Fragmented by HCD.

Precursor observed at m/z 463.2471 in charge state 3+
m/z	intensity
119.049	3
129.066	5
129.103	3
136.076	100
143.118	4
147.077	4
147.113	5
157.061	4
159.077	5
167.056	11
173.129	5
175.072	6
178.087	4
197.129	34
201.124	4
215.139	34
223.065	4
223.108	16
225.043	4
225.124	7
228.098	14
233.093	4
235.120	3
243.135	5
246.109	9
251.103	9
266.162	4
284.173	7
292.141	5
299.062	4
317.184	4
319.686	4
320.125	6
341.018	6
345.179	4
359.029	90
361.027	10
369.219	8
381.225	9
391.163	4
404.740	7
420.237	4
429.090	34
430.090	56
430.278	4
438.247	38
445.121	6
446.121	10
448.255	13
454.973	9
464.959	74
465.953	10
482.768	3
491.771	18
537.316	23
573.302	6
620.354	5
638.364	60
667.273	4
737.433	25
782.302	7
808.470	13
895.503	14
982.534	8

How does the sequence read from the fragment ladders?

With a charge of 3+, the precursor at m/z 463.2471 amounts to 1386.719 Da as a neutral molecule.

y series | from C-terminus | start H2O + H+ (19.018):
y1 147.113: +128.095 = K
y2 284.173: +137.060 = H
y3 381.225: +97.052 = P
y4 438.247: +57.022 = G
y5 537.316: +99.069 = V
y6 638.364: +101.048 = T
y7 737.433: +99.069 = V
y8 808.470: +71.037 = A
y9 895.503: +87.033 = S
y10 982.534: +87.031 = S
What remains between the final y ion and the whole peptide (MH+)? 405.19 = a gap, not read here

Partial sequence: (405.19 Da)SSAVTVGPHK.

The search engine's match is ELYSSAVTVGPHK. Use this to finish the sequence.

405.19 = ELY (calculated 405.190)
Whole peptide: calculated 1386.714 Da, measured 1386.719.

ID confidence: 99%
Assignments: 147.113 (y1), 284.173 (y2), 381.225 (y3), 438.247 (y4), 537.316 (y5), 638.364 (y6), 319.686 (y6^2), 737.433 (y7), 369.219 (y7^2), 808.470 (y8), 404.740 (y8^2), 895.503 (y9), 448.255 (y9^2), 982.534 (y10), 491.771 (y10^2), 573.302 (y11^2), 243.135 (b2), 129.103 (y1-H2O), 266.162 (y2-H2O), 420.237 (y4-H2O), 620.354 (y6-H2O), 482.768 (y10-H2O^2), 225.124 (b2-H2O), 215.139 (a2), 147.077 (int. SS-CO), 157.061 (int. SS-H2O), 159.077 (int. SA), 173.129 (int. VT-CO), 175.072 (int. SS), 201.124 (int. VT), 223.108 (int. YS-CO), 228.098 (int. SSA-H2O), 233.093 (int. YS-H2O), 235.120 (int. PH), 246.109 (int. SSA), 251.103 (int. YS), 292.141 (int. GPH), 345.179 (int. SSAV), 136.076 (immonium Y)